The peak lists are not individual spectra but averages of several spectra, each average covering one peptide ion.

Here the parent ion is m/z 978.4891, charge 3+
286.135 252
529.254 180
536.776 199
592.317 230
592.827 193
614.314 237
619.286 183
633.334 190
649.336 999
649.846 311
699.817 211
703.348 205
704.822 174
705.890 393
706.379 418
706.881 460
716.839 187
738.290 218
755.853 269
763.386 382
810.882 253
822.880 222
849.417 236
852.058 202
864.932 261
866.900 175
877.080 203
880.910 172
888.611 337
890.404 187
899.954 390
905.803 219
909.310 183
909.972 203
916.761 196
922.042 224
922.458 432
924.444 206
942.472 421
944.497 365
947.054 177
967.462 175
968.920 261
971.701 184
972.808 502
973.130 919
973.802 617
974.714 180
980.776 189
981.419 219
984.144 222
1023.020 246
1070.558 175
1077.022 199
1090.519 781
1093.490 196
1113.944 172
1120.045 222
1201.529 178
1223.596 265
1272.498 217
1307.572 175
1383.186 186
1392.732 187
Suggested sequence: AVANKPDFVQLNIN(deam)GNFISDEGVDEVK
Probability correct: 80%
Other candidates: AVANKPDFVQLN(deam)INGNFISDEGVDEVK (prob. 5%); something else (prob. 15%)
Fragment ions for the leading candidate:
286.135 252 IN(deam)G internal
529.254 180 none
536.776 199 y10-H2O++
592.317 230 b11++
592.827 193 b11++ iso1
614.314 237 none
619.286 183 y11++
633.334 190 none
649.336 999 b12++
649.846 311 b12++ iso1
699.817 211 none
703.348 205 none
704.822 174 y13++
705.890 393 b13++
706.379 418 none
706.881 460 none
716.839 187 none
738.290 218 none
755.853 269 none
763.386 382 b14++
810.882 253 none
822.880 222 none
849.417 236 none
852.058 202 none
864.932 261 none
866.900 175 y16-H2O++
877.080 203 none
880.910 172 none
888.611 337 none
890.404 187 y8+
899.954 390 none
905.803 219 none
909.310 183 none
909.972 203 none
916.761 196 none
922.042 224 none
922.458 432 b17++
924.444 206 b9-H2O+
942.472 421 b9+
944.497 365 none
947.054 177 none
967.462 175 none
968.920 261 none
971.701 184 none
972.808 502 p-NH3+++
973.130 919 p-NH3+++ iso1
973.802 617 none
974.714 180 none
980.776 189 none
981.419 219 none
984.144 222 none
1023.020 246 none
1070.558 175 b10+
1077.022 199 none
1090.519 781 y10+
1093.490 196 none
1113.944 172 none
1120.045 222 none
1201.529 178 none
1223.596 265 none
1272.498 217 none
1307.572 175 none
1383.186 186 none
1392.732 187 b13-H2O+

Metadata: Sample species: Zea mays. Ions fragmented via CID.